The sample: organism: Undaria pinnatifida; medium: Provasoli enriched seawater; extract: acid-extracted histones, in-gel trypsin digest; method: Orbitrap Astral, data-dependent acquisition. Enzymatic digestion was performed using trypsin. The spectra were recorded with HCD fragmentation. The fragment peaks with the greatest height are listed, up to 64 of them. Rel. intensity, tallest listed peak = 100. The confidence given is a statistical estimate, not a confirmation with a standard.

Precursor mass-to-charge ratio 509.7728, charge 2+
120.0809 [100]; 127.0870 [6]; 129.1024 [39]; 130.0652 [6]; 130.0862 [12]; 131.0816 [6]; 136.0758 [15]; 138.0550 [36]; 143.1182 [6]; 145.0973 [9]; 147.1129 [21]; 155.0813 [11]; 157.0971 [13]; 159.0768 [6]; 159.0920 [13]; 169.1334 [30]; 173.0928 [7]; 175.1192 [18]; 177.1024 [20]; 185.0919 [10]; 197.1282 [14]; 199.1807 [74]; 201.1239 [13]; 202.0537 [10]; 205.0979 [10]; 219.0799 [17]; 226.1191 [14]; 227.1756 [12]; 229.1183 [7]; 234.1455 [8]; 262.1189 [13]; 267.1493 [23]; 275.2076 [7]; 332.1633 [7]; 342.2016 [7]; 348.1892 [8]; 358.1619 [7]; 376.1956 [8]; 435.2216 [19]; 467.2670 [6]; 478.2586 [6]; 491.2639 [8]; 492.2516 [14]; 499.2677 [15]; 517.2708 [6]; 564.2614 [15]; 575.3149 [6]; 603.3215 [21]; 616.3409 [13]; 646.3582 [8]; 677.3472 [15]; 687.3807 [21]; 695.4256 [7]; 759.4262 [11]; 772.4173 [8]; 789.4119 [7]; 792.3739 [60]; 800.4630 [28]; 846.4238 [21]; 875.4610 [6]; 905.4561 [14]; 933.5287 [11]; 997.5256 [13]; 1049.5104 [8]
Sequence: IIDIESNSK (0.99)
Mods: none; Elemental formula: C43H75N11O17; Calculated mass: 1017.5342 Da; Precursor error: -3.1 ppm; Matched intensity: 31%; Bond coverage: 8 of 8; Measured neutral mass: 1017.531 Da
Peak identities:
120.0809 [100] [?]; 127.0870 [6] [?]; 129.1024 [39] [y1-H2O]; 130.0652 [6] [?]; 130.0862 [12] [y1-NH3]; 131.0816 [6] [?]; 136.0758 [15] [?]; 138.0550 [36] [?]; 143.1182 [6] [?]; 145.0973 [9] [?]; 147.1129 [21] [y1]; 155.0813 [11] [?]; 157.0971 [13] [?]; 159.0768 [6] [?]; 159.0920 [13] [?]; 169.1334 [30] [?]; 173.0928 [7] [?]; 175.1192 [18] [?]; 177.1024 [20] [?]; 185.0919 [10] [?]; 197.1282 [14] [?]; 199.1807 [74] [a2]; 201.1239 [13] [?]; 202.0537 [10] [?]; 205.0979 [10] [?]; 219.0799 [17] [?]; 226.1191 [14] [?]; 227.1756 [12] [b2]; 229.1183 [7] [?]; 234.1455 [8] [y2]; 262.1189 [13] [?]; 267.1493 [23] [?]; 275.2076 [7] [?]; 332.1633 [7] [?]; 342.2016 [7] [b3]; 348.1892 [8] [y3]; 358.1619 [7] [internal-DIE]; 376.1956 [8] [?]; 435.2216 [19] [y4]; 467.2670 [6] [?]; 478.2586 [6] [?]; 491.2639 [8] [?]; 492.2516 [14] [?]; 499.2677 [15] [?]; 517.2708 [6] [?]; 564.2614 [15] [y5]; 575.3149 [6] [?]; 603.3215 [21] [?]; 616.3409 [13] [?]; 646.3582 [8] [?]; 677.3472 [15] [y6]; 687.3807 [21] [?]; 695.4256 [7] [?]; 759.4262 [11] [?]; 772.4173 [8] [?]; 789.4119 [7] [?]; 792.3739 [60] [y7]; 800.4630 [28] [?]; 846.4238 [21] [?]; 875.4610 [6] [?]; 905.4561 [14] [y8]; 933.5287 [11] [?]; 997.5256 [13] [?]; 1049.5104 [8] [?]